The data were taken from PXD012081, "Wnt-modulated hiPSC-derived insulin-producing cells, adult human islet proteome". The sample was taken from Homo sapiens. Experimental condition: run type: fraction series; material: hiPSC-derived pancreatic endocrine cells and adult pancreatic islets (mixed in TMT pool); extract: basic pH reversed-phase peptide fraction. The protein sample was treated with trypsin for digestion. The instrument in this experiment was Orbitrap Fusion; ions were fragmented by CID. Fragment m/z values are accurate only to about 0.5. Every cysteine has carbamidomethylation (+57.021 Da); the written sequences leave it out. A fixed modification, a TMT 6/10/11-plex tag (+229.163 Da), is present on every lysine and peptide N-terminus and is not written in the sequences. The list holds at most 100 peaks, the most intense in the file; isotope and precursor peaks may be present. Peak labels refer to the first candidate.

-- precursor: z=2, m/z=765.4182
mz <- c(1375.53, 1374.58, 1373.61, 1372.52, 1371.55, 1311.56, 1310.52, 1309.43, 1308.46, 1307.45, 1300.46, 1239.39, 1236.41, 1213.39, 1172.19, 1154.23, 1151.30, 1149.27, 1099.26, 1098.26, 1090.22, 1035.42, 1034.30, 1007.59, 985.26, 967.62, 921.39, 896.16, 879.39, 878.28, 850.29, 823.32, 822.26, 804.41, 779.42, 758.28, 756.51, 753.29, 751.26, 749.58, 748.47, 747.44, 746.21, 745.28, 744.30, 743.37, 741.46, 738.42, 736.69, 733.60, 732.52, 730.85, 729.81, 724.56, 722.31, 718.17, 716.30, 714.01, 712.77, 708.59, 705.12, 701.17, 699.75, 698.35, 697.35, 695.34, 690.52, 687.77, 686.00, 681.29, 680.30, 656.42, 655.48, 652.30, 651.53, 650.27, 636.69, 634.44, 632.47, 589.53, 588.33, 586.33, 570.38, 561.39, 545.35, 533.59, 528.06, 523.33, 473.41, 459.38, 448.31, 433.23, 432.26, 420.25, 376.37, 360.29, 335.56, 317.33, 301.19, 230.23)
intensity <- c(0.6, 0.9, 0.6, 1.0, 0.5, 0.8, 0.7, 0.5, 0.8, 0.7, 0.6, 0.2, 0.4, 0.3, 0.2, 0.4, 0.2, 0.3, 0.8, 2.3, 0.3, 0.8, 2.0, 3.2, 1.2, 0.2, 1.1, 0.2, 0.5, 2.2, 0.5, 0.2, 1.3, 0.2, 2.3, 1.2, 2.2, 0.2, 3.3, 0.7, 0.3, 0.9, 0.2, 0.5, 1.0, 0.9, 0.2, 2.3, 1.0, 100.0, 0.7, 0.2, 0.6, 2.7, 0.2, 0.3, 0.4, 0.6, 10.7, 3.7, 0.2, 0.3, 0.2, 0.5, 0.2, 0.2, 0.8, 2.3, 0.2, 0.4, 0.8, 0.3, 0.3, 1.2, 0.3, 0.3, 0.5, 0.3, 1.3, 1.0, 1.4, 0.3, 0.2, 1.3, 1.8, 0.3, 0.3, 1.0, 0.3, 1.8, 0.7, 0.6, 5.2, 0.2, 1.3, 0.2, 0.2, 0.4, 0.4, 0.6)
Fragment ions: 432.26 b2; 433.23 b2+i; 708.59 b4; 756.51 parent-18^2; 779.42 b5; 878.28 b6; 879.39 b6+i; 1007.59 b7
Shortlist: {"SDLYAVEM(ox)K": "confident, 99%"}
Mods: oxidation on M8; Monoisotopic mass: 1528.8213 Da; Precursor mass error: +0.4 ppm; Bonds covered: 5 of 8; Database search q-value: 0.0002; Observed mass: 1528.822 Da; Residues whose order the peaks leave open: S1-D2, L3-Y4, M8-K9